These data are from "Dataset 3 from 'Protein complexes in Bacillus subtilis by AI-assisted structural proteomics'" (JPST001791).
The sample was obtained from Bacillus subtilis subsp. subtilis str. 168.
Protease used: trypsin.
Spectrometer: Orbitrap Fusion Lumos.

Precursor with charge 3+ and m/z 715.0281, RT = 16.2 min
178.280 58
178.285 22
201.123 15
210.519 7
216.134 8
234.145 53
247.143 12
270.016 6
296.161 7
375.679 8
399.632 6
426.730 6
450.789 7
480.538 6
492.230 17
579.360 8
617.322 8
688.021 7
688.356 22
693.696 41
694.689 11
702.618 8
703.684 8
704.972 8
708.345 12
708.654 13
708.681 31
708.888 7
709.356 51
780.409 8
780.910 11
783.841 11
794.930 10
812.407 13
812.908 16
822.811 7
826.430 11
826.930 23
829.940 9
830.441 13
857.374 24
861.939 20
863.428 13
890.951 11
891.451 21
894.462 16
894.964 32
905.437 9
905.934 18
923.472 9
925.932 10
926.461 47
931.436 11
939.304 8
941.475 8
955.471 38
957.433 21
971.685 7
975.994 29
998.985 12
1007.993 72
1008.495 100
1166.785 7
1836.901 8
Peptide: KYEVM[Oxidation]YIIRPNIDEESK
Conf.: 0.99
Alternative assignments: -
Error: -2.0 ppm
Protein's organism: Bacillus subtilis
Precursor neutral mass: 2142.062 Da
Assigned peaks:
216.134 y2-H2O
234.145 y2
492.230 y4
693.696 prec-CH4SO+++
709.356 prec-NH3+++
780.409 y13-CH4SO++
780.910 y13-CH4SO++ isotope
812.407 y13++
812.908 y13++ isotope
826.430 b13++
829.940 y14-CH4SO++
830.441 y14-CH4SO++ isotope
861.939 y14++
890.951 b14++
891.451 b14++ isotope
894.462 y15-CH4SO++
894.964 y15-CH4SO++ isotope
926.461 y15++
931.436 y8
955.471 b15++
975.994 y16-CH4SO++
998.985 b16++
1007.993 y16++
1008.495 y16++ isotope